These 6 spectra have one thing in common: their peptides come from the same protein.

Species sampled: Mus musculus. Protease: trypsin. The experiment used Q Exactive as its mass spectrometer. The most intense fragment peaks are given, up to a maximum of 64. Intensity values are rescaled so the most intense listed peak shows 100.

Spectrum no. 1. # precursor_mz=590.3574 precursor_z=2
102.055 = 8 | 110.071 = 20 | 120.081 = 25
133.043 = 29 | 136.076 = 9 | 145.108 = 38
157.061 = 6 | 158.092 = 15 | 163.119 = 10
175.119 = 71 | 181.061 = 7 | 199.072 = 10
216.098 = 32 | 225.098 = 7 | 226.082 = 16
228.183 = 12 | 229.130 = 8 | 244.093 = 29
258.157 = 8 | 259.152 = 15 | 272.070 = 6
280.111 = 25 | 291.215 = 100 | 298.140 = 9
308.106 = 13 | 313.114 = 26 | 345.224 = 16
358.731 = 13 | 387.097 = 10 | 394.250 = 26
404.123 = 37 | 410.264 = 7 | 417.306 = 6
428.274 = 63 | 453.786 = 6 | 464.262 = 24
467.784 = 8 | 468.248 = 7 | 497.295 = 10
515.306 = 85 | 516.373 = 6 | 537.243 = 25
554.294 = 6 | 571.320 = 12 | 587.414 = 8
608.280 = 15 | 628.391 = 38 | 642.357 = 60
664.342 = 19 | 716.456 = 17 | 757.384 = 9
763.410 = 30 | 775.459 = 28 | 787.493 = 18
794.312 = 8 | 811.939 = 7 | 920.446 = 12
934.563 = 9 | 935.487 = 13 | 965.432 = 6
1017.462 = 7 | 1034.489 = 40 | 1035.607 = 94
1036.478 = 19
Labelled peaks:
175.119	y1 +R
464.262	y4 +AFA
664.342	y6 +AE
763.410	y7 +V
417.306	b1 +[+144.1021]-K[+144.1021]
516.373	b2 +V
587.414	b3 +A
716.456	b4 +E
358.731	b4²⁺
787.493	b5 +A
394.250	b5²⁺
934.563	b6 +F
467.784	b6²⁺
158.092	y1-NH3
229.130	y2-NH3
102.055	immonium E
120.081	immonium F
145.108	whole tag
Best hit: [+144.1021]-K[+144.1021]VAEAFAR (prob. 99%)

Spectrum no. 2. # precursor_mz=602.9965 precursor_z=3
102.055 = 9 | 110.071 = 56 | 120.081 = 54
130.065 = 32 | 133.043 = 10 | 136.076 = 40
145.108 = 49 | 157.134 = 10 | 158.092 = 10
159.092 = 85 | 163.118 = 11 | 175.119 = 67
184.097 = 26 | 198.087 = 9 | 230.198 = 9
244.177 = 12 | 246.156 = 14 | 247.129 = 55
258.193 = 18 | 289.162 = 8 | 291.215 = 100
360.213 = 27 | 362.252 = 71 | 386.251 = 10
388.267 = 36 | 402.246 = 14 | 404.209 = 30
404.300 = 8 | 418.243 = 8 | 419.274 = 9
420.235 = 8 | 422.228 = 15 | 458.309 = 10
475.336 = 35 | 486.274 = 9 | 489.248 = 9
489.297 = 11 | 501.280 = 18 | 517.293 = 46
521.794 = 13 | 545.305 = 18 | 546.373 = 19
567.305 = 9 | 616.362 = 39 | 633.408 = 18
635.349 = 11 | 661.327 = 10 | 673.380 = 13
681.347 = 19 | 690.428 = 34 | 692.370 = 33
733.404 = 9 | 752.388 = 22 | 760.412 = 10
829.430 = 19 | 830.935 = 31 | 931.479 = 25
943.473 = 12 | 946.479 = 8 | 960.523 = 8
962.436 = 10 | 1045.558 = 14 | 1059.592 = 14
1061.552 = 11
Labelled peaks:
291.215	y1 +K[+144.1021]
362.252	y2 +A
475.336	y3 +I
546.373	y4 +A
633.408	y5 +S
690.428	y6 +G
244.177	b1 +[+144.1021]-V
404.209	b2 +C[+57.0215]
517.293	b3 +I
616.362	b4 +V
673.380	b5 +G
760.412	b6 +S
931.479	b8 +GN
458.309	y3-NH3
489.297	a3
133.043	immonium C(cam)
159.092	immonium W
145.108	whole tag
Best hit: [+144.1021]-VC[+57.0215]IVGSGNWGSAIAK[+144.1021] (prob. 99%)

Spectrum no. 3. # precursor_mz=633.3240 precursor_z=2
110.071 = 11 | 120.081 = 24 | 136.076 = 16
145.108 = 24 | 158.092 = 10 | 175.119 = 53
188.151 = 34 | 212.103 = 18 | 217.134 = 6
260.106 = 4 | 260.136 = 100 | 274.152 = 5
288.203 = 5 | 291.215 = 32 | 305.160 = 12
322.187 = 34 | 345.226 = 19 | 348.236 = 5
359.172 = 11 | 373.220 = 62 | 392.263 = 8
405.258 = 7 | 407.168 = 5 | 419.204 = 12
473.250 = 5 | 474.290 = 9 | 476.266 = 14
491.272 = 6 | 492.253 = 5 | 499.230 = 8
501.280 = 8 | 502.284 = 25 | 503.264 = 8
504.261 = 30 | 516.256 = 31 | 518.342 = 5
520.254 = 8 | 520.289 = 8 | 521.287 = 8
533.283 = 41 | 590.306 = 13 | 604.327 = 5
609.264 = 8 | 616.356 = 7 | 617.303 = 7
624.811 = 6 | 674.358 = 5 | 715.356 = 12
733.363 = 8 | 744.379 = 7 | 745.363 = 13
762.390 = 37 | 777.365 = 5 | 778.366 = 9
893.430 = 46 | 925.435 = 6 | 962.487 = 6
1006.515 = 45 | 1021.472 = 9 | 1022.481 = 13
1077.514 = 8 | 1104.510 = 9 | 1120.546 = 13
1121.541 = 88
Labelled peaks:
175.119	y1 +R
322.187	y2 +F
533.283	y4 +PN
762.390	y6 +QT
893.430	y7 +M
1006.515	y8 +L
260.136	b1 +[+144.1021]-D
373.220	b2 +L
504.261	b3 +M
733.363	b5 +QT
158.092	y1-NH3
305.160	y2-NH3
419.204	y3-NH3
516.256	y4-NH3
617.303	y5-NH3
744.379	y6-H2O
745.363	y6-NH3
715.356	b5-H2O
345.226	a2
476.266	a3
624.811	precursor-NH3²⁺
212.103	int. PN
260.106	int. MQ
359.172	int. PNF
120.081	immonium F
145.108	whole tag
Best hit: [+144.1021]-DLMQTPNFR (prob. 99%)

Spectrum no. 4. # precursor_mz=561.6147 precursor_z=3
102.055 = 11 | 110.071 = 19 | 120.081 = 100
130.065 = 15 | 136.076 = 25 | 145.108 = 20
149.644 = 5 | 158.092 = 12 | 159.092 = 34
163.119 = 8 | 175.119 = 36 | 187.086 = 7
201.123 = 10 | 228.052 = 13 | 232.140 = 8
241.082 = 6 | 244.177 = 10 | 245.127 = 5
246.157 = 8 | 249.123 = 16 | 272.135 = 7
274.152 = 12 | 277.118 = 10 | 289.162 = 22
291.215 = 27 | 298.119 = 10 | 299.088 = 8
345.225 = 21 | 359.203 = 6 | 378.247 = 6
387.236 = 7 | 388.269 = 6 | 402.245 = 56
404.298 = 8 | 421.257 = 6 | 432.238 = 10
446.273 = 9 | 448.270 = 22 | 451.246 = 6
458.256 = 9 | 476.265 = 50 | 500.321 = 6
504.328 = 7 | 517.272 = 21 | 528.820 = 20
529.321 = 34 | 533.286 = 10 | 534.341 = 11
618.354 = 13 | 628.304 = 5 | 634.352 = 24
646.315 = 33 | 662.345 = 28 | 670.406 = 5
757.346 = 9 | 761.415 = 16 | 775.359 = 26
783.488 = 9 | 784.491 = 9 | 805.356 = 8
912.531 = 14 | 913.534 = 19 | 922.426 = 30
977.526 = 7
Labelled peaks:
175.119	y1 +R
232.140	y2 +G
289.162	y3 +G
402.245	y4 +I
517.272	y5 +D
646.315	y6 +E
775.359	y7 +E
922.426	y8 +F
244.177	b1 +[+144.1021]-V
345.225	b2 +T
476.265	b3 +M
662.345	b4 +W
761.415	b5 +V
158.092	y1-NH3
272.135	y3-NH3
628.304	y6-H2O
757.346	y7-H2O
458.256	b3-H2O
448.270	a3
634.352	a4
249.123	int. FE-CO
277.118	int. FE
102.055	immonium E
120.081	immonium F
159.092	immonium W
145.108	whole tag
Best hit: [+144.1021]-VTMWVFEEDIGGR (prob. 99%)

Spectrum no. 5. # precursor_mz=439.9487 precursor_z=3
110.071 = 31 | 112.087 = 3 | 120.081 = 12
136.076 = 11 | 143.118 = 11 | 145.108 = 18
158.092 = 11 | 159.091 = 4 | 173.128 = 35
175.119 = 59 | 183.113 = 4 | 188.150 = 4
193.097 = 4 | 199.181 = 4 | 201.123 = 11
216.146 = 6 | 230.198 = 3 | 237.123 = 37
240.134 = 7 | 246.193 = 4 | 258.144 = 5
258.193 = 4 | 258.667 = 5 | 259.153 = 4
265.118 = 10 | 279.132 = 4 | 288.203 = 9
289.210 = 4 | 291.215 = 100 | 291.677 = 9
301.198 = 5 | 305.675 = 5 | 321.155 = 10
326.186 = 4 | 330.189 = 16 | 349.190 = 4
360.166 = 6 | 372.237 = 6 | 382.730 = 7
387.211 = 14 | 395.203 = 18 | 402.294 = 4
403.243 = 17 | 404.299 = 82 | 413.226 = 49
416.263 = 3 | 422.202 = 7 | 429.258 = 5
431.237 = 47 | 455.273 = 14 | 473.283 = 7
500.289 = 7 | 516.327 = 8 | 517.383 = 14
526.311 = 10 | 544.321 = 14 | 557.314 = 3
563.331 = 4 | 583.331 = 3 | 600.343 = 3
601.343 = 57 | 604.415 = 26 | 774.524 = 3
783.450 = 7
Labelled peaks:
291.215	y1 +K[+144.1021]
404.299	y2 +I
517.383	y3 +L
604.415	y4 +S
774.524	y6 +GI
216.146	b1 +[+144.1021]-A
330.189	b2 +N
431.237	b3 +T
544.321	b4 +I
601.343	b5 +G
413.226	b3-H2O
526.311	b4-H2O
583.331	b5-H2O
783.450	b7-H2O
188.150	a1
403.243	a3
516.327	a4
173.128	int. IS-CO
183.113	int. IS-H2O
201.123	int. IS
240.134	int. GIS-H2O
258.144	int. GIS
145.108	whole tag
Best hit: [+144.1021]-ANTIGISLIK[+144.1021] (prob. 99%)

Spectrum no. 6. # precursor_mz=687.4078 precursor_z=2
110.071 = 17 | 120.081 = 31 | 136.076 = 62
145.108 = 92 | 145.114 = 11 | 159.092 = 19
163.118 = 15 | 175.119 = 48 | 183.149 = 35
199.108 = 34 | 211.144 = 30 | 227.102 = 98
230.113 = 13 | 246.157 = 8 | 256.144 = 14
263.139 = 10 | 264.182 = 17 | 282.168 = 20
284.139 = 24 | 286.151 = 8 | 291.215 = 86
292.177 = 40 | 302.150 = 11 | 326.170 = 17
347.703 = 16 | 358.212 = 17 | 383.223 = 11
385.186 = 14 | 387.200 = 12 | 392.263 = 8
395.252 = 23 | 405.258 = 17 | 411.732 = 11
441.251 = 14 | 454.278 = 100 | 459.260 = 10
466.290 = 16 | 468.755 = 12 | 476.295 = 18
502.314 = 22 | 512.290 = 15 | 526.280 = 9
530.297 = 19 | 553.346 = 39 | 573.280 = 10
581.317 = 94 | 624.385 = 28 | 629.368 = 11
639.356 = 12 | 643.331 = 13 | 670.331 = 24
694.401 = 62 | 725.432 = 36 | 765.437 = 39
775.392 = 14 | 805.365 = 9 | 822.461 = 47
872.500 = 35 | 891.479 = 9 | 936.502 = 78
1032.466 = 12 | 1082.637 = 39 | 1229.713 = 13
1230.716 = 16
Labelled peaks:
291.215	y1 +K[+144.1021]
454.278	y2 +Y
553.346	y3 +V
624.385	y4 +A
725.432	y5 +T
872.500	y6 +F
1082.637	y8 +PL
292.177	b1 +[+144.1021]-F
502.314	b3 +PL
264.182	a1
358.212	int. PLF
459.260	int. PLFT
530.297	int. PLFTA
629.368	int. PLFTAV
120.081	immonium F
136.076	immonium Y
145.108	whole tag
Best hit: [+144.1021]-FPLFTAVYK[+144.1021] (prob. 99%)

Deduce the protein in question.
Glycerol-3-phosphate dehydrogenase [NAD(+)], cytoplasmic (Gpd1, P13707).

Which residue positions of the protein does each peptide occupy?
VCIVGSGNWGSAIAK (6-20), VTMWVFEEDIGGR (36-48), ANTIGISLIK (111-120), DLMQTPNFR (179-187), KVAEAFAR (272-279), FPLFTAVYK (319-327).

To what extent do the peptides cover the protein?
Together they cover 64 out of 349 residues (18%).